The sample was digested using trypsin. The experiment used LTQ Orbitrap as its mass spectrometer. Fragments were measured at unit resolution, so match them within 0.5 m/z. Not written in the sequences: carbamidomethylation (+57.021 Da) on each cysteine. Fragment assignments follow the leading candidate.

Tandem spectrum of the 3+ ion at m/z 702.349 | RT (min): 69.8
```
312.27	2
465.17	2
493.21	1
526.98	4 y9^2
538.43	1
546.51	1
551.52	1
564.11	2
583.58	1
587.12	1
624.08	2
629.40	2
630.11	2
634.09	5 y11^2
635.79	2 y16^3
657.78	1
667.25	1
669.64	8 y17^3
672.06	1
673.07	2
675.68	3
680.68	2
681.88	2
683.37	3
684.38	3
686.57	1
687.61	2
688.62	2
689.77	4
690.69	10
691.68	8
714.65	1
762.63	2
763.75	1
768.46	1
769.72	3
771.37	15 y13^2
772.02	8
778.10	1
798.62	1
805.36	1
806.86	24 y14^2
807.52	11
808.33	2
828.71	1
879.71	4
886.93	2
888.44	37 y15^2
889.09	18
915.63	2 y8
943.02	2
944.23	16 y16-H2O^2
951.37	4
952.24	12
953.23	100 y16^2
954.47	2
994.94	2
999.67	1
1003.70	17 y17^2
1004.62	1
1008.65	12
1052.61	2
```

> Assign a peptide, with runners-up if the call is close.
1) VTEYACDTIHSNYLTIAK[+6.0201] [secure]

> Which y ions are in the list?
y8, y9, y11, y13, y14, y15, y16 and y17.